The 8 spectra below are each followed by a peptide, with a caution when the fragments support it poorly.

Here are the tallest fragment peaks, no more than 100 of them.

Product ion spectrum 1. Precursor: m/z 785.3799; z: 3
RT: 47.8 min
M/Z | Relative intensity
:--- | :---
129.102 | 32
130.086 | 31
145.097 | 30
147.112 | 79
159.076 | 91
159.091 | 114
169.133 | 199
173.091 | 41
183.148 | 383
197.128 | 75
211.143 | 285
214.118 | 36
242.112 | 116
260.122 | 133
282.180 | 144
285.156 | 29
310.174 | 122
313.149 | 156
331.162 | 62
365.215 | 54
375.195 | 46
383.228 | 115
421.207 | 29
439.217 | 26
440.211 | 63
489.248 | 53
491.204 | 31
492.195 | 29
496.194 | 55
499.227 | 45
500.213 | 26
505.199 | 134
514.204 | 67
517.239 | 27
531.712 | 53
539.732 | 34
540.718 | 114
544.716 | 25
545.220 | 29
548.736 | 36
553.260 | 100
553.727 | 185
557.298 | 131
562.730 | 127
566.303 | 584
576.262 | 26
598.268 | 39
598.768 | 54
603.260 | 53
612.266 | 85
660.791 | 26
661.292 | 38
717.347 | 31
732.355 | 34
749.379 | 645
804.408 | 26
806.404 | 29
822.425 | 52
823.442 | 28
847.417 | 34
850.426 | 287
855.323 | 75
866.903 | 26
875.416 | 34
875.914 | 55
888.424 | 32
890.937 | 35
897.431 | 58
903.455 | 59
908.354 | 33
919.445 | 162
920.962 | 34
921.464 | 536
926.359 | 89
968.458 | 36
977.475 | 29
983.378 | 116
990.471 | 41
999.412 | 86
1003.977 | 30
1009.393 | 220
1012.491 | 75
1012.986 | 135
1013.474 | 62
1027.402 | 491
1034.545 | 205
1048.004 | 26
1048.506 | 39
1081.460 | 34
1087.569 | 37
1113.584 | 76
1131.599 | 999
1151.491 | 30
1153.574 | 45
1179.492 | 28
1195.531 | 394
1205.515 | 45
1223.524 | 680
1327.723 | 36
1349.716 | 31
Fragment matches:
147.11,y1
310.17,y2
439.22,y3
553.26,y4
749.38,y6
375.20,y6++
850.43,y7
921.46,y8
1034.55,y9
1131.60,y10
566.30,y10++
1327.72,y12
847.42,y16++
890.94,y17++
919.45,y18++
1012.49,y19++
1048.00,y20++
159.08,b2
260.12,b3
331.16,b4
517.24,b5
661.29,b7
855.32,b9
926.36,b10
1027.40,b11
1223.52,b13
129.10,y1-H2O
130.09,y1-NH3
421.21,y3-H2O
732.36,y6-NH3
903.46,y8-H2O
1113.58,y10-H2O
557.30,y10-H2O++
1003.98,y19-NH3++
242.11,b3-H2O
313.15,b4-H2O
499.23,b5-H2O
908.35,b10-H2O
1009.39,b11-H2O
1205.52,b13-H2O
999.41,a11
1195.53,a13
145.10,int(TA-CO)
169.13,int(PV-CO)
173.09,int(TA)
183.15,int(PL-CO)
197.13,int(PV)
211.14,int(PL)
214.12,int(VN)
282.18,int(PLA)
383.23,int(PLAT)
440.21,int(PVNE)
159.09,Imm-W
1012.99,y19++ M+1
1048.51,y20++ M+1
Suggested sequence: TGTAWGSGDATPVPLATPVNEYK + a sodium ion in place of a proton (+21.982 Da) (site open)
Probability: 90%
Taxon: Caenorhabditis elegans; Measured neutral mass: 2353.118 Da

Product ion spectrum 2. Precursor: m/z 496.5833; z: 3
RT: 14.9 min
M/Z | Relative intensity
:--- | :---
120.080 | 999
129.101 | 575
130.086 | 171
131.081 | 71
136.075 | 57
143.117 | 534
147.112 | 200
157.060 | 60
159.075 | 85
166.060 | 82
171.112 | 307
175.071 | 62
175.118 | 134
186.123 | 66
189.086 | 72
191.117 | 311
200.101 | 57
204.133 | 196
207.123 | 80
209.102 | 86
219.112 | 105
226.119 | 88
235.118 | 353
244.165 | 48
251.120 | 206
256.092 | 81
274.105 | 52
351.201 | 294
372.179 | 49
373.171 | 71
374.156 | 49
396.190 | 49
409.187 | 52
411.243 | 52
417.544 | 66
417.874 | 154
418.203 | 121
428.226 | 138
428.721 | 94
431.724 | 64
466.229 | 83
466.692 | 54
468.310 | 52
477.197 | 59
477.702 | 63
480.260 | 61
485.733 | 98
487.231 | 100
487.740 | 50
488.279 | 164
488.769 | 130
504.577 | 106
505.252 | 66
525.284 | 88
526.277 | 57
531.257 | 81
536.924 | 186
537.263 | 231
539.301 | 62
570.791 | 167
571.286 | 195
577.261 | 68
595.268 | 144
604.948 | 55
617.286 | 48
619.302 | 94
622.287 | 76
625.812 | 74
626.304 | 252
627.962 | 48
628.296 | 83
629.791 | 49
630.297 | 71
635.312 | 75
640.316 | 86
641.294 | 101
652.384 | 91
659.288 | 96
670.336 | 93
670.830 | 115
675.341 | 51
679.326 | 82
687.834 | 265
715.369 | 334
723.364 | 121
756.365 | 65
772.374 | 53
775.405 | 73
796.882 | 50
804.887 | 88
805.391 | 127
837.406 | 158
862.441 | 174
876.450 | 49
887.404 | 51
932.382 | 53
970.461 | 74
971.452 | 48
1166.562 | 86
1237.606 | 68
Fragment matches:
175.12,y1
525.28,y4
640.32,y5
428.23,y7++
970.46,y8
485.73,y8++
570.79,y10++
670.34,y12++
219.11,b2
625.81,y11-H2O++
626.30,y11-NH3++
191.12,a2
373.17,int(GLDS)
120.08,Imm-F
Suggested sequence: FAQGLDSKDHVNR selected as M+1
Probability: 65%
Competing matches: FAQ(+0.98)GLDSKDHVNR, 10%; another sequence or form, 25%
The 1 Da shift has two readings: isotope or deamidation.
Measured neutral mass: 1486.728 Da (M+1 peak)

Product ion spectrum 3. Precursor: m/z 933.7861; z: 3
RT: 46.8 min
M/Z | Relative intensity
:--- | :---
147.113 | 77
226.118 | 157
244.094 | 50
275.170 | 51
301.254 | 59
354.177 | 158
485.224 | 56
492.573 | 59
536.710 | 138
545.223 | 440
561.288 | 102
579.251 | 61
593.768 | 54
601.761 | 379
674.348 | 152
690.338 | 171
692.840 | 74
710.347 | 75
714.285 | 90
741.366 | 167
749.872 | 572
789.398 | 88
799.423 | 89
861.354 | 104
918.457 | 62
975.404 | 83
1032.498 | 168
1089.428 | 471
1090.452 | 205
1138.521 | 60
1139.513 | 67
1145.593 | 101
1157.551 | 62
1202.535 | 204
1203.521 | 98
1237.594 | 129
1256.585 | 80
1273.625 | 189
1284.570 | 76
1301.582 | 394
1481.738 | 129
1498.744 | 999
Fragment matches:
147.11,y1
275.17,y2
561.29,y5
690.34,y6
789.40,y7
918.46,y8
1032.50,y9
1145.59,y10
1273.63,y11
1498.74,y13
749.87,y13++
799.42,y14++
485.22,b4
714.29,b6
861.35,b7
975.40,b8
1089.43,b9
545.22,b9++
1202.54,b10
601.76,b10++
1301.58,b11
692.84,y12-NH3++
1481.74,y13-NH3
741.37,y13-NH3++
536.71,b9-NH3++
1138.52,b10-CH4SO
1237.59,b11-CH4SO
1284.57,b11-NH3
226.12,int(PQ)
244.09,int(NE)
354.18,int(PQQ)
710.35,int(PQQLNE)
Suggested sequence: HSM(+15.99)LNN(+0.98)FNNIVPQQLNEVENTAQK
Probability: 50%
Competing matches: HSM(+15.99)LN(+0.98)NFNNIVPQQLNEVENTAQK, 45%
The site of the modification is ambiguous.
Taxon: Caenorhabditis elegans; Measured neutral mass: 2798.336 Da

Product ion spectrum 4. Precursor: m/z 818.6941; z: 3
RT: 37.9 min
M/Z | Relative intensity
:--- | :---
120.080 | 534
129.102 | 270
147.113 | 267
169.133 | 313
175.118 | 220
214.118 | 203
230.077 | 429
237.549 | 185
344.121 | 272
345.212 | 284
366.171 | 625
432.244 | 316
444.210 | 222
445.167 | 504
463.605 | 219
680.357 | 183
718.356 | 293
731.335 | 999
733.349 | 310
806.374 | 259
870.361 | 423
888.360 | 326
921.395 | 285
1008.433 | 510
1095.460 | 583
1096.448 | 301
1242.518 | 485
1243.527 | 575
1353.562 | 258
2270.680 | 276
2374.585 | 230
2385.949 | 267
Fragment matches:
147.11,y1
345.21,y3
432.24,y4
806.37,y7
921.40,y8
1008.43,y9
1095.46,y10
1242.52,y11
230.08,b2
344.12,b3
445.17,b4
888.36,b9
129.10,y1-H2O
731.34,y6-H2O
366.17,y6-H2O++
1353.56,y12-NH3
870.36,b9-H2O
444.21,int(PSTAS)
120.08,Imm-F
1243.53,y11 M+1
Suggested sequence: NDNTPSTASPVQFSSDGW(+15.99)DSPTK
Probability: 55%
Competing matches: another sequence or form, 45%
Measured neutral mass: 2453.060 Da

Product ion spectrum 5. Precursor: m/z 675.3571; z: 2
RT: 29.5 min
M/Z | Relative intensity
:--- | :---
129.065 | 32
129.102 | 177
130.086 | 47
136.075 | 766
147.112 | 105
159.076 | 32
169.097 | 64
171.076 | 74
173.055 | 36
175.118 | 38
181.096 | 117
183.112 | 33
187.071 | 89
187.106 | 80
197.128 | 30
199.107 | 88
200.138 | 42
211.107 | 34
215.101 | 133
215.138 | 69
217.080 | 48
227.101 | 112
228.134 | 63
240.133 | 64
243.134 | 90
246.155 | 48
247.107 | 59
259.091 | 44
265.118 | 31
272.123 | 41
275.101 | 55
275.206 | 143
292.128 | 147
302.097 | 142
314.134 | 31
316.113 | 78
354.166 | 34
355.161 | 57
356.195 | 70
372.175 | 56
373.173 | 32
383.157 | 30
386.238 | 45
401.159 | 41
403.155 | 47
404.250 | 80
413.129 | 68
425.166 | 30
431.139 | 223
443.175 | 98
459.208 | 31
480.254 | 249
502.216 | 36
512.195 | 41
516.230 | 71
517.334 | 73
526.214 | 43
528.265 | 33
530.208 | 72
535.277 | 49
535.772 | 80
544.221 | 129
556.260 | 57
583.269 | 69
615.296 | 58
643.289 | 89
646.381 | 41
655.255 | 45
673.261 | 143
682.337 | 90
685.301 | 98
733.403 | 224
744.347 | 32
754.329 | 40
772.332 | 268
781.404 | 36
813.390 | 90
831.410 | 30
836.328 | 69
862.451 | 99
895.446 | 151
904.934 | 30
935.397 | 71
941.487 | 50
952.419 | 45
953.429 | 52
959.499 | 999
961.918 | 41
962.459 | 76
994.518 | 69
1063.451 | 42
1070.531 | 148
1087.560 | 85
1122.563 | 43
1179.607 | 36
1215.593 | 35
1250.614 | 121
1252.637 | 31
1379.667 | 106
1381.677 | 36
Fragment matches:
147.11,y1
583.27,y4
682.34,y5
781.40,y6
895.45,y7
994.52,y8
1122.56,y9
228.13,b2
356.20,b3
129.10,y1-H2O
130.09,y1-NH3
211.11,b2-NH3
200.14,a2
136.08,Imm-Y
Suggested sequence: LNQVNVVSE(+57.02)YK
Probability: 70%
Competing matches: another sequence or form, 30%
Measured neutral mass: 1348.700 Da

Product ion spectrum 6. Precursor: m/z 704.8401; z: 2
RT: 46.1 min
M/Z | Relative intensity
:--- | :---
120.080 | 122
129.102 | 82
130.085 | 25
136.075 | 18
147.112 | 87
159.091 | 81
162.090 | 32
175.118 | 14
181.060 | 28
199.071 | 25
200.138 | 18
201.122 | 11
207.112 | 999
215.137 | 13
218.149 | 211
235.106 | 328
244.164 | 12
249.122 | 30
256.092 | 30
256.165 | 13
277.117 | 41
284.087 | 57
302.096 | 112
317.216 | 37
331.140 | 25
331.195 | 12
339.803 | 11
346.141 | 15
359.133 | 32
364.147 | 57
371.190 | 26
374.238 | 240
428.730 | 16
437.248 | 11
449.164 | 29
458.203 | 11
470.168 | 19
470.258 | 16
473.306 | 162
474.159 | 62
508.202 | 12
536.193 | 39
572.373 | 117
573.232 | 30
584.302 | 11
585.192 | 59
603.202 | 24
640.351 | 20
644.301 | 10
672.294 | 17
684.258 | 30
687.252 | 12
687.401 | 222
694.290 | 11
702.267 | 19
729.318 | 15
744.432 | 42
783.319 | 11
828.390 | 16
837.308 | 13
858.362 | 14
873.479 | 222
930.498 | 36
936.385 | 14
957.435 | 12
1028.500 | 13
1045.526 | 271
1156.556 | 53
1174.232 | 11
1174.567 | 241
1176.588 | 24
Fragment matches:
147.11,y1
218.15,y2
317.22,y3
374.24,y4
473.31,y5
572.37,y6
687.40,y7
873.48,y8
1045.53,y9
1174.57,y10
235.11,b2
364.15,b3
536.19,b4
837.31,b6
129.10,y1-H2O
130.09,y1-NH3
200.14,y2-H2O
201.12,y2-NH3
428.73,y8-NH3++
1028.50,y9-NH3
1156.56,y10-H2O
346.14,b3-H2O
207.11,a2
508.20,a4
249.12,int(FE-CO)
256.17,int(VVG)
277.12,int(FE)
284.09,int(ED(+57.02)-H2O)
302.10,int(ED(+57.02))
331.14,int(D(+57.02)W-CO)
359.13,int(D(+57.02)W)
371.19,int(DVVG)
449.16,int(FED(+57.02))
474.16,int(D(+57.02)WD)
603.20,int(ED(+57.02)WD)
120.08,Imm-F
159.09,Imm-W
Suggested sequence: SFED(+57.02)WDVVGVAK
Probability: 75%
Competing matches: another sequence or form, 25%
Measured neutral mass: 1407.666 Da

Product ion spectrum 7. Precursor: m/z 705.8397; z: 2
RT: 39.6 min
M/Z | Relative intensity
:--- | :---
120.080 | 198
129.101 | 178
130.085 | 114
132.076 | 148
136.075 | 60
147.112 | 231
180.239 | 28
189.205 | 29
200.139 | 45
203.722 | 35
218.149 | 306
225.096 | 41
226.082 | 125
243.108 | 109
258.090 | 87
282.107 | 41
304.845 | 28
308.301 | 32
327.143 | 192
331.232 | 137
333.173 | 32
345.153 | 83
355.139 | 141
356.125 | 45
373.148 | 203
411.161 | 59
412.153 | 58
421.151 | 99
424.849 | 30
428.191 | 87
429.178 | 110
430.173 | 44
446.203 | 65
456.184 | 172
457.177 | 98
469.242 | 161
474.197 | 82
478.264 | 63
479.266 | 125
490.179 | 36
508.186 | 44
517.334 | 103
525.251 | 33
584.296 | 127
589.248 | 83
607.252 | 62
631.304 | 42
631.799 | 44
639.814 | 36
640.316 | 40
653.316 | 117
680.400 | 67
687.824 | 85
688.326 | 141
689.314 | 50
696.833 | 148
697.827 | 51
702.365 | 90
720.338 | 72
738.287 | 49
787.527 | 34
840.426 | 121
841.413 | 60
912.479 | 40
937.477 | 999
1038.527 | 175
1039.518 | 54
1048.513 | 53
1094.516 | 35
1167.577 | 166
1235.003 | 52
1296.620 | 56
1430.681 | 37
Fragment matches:
147.11,y1
218.15,y2
331.23,y3
517.33,y5
680.40,y6
840.43,y7
937.48,y8
469.24,y8++
1038.53,y9
226.08,b2
373.15,b3
474.20,b4
129.10,y1-H2O
130.09,y1-NH3
200.14,y2-H2O
1167.58,y10-H2O
584.30,y10-H2O++
1296.62,y11-NH3
355.14,b3-H2O
356.13,b3-NH3
456.18,b4-H2O
457.18,b4-NH3
345.15,a3
446.20,a4
696.83,p-H2O++
258.09,int(PC(+57.02))
421.15,int(PC(+57.02)Y)
508.19,int(PC(+57.02)YS)
607.25,int(PC(+57.02)YSV)
720.34,int(PC(+57.02)YSVL)
120.08,Imm-F
136.08,Imm-Y
Suggested sequence: N(-17.03)QFTPC(+57.02)YSVLAK
Probability: 35%
Competing matches: NQ(-17.03)FTPC(+57.02)YSVLAK, 20%; another sequence or form, 45%
The site of the modification is ambiguous.
Measured neutral mass: 1409.665 Da

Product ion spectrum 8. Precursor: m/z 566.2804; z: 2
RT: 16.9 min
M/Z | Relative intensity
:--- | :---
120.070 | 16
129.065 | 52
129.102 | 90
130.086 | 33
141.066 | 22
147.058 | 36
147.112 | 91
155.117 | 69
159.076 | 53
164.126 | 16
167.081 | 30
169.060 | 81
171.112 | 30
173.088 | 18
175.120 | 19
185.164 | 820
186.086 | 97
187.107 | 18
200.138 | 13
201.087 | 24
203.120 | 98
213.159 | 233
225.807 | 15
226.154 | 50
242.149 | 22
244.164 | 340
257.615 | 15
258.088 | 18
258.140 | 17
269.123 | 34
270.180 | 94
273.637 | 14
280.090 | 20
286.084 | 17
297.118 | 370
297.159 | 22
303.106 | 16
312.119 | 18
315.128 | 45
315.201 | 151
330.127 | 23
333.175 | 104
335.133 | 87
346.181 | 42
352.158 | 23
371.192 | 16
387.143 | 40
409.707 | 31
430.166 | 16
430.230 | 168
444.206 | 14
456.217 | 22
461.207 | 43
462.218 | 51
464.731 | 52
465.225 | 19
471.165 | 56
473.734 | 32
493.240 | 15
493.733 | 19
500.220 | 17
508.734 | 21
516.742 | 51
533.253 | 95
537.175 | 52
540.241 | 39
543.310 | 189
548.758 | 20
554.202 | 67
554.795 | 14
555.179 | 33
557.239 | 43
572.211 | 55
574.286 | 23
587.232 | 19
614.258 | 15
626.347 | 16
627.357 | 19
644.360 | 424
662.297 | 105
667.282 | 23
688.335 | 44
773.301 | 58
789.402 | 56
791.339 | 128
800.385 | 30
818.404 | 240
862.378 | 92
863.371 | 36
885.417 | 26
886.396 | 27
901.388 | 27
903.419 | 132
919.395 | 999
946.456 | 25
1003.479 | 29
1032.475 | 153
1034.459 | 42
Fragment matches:
147.11,y1
333.18,y2
462.22,y3
533.25,y4
662.30,y5
791.34,y6
862.38,y7
919.40,y8
1032.48,y9
516.74,y9++
213.16,b2
270.18,b3
129.10,y1-H2O
130.09,y1-NH3
444.21,y3-H2O
901.39,y8-H2O
185.16,a2
129.07,int(GA)
171.11,int(LG)
201.09,int(AE)
242.15,int(LGA)
312.12,int(AEE-H2O)
330.13,int(AEE)
371.19,int(LGAE)
Suggested sequence: VLGAEEAEE(+57.02)K
Probability: 65%
Competing matches: VLGAEEAE(+57.02)EK, 10%; another sequence or form, 25%
The site of the modification is ambiguous.
Measured neutral mass: 1130.546 Da

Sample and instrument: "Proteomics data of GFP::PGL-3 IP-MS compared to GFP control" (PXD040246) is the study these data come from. Organism of origin: Caenorhabditis elegans. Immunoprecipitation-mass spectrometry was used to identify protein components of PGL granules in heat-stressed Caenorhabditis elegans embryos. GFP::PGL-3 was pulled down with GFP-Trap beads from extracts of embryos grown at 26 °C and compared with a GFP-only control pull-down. The protease here was trypsin. Mass spectrometer Orbitrap Exploris 480, fragmentation HCD.